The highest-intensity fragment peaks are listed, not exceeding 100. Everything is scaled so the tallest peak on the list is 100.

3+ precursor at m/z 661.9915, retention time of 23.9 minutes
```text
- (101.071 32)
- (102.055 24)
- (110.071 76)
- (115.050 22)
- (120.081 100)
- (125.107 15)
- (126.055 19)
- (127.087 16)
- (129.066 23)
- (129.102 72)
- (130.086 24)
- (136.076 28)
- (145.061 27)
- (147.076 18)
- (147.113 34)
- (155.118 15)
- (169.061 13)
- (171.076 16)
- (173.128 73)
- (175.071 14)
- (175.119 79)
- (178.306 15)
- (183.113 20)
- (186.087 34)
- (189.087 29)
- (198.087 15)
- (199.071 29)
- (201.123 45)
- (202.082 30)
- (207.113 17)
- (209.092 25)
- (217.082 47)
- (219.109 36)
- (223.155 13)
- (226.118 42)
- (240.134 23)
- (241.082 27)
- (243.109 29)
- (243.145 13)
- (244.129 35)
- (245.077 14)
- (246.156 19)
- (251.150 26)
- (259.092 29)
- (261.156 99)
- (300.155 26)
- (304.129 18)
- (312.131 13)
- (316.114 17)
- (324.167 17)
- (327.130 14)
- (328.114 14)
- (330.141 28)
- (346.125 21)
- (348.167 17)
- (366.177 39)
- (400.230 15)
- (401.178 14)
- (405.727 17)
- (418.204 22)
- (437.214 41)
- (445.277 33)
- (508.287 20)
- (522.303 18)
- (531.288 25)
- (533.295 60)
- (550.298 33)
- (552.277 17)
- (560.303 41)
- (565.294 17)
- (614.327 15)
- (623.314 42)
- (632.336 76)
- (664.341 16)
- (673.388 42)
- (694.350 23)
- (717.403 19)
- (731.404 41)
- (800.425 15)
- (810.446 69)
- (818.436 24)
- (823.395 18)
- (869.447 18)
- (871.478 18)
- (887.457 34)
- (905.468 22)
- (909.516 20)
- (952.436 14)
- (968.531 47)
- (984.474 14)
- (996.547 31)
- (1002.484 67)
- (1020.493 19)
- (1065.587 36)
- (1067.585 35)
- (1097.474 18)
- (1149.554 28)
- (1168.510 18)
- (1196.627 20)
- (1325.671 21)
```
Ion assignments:
| m/z | ion |
|---|---|
| 147.113 | y1+ +K |
| 261.156 | y2+ +N |
| 445.277 | y4+ +AI |
| 560.303 | y5+ +D |
| 673.388 | y6+ +L |
| 810.446 | y7+ +H |
| 405.727 | y7++ |
| 909.516 | y8+ +V |
| 996.547 | y9+ +S |
| 1067.585 | y10+ +A |
| 1196.627 | y11+ +E |
| 1325.671 | y12+ +E |
| 201.123 | b2+ +LS |
| 129.102 | y1-H2O+ |
| 130.086 | y1-NH3+ |
| 243.145 | y2-H2O+ |
| 244.129 | y2-NH3+ |
| 183.113 | b2-H2O+ |
| 240.134 | b3-H2O+ |
| 173.128 | a2+ |
| 202.082 | int SGG |
| 243.109 | int GGQ |
| 300.155 | int LDA |
| 324.167 | int SVH |
| 328.114 | int SEE-H2O |
| 330.141 | int SGGQ |
| 346.125 | int SEE |
| 366.177 | int HLD |
| 437.214 | int HLDA |
| 101.071 | imm(Q) |
| 102.055 | imm(E) |
| 110.071 | imm(H) |
Ranking:
* LSGGQSEEEASVHLDAINK	99%
Modifications: none
Bonds covered: 12 of 18
Precursor neutral mass: 1982.953 Da

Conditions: Organism of origin: Scylla paramamosain. Protease: trypsin. Note that the data were acquired on Orbitrap Fusion Lumos with HCD fragmentation.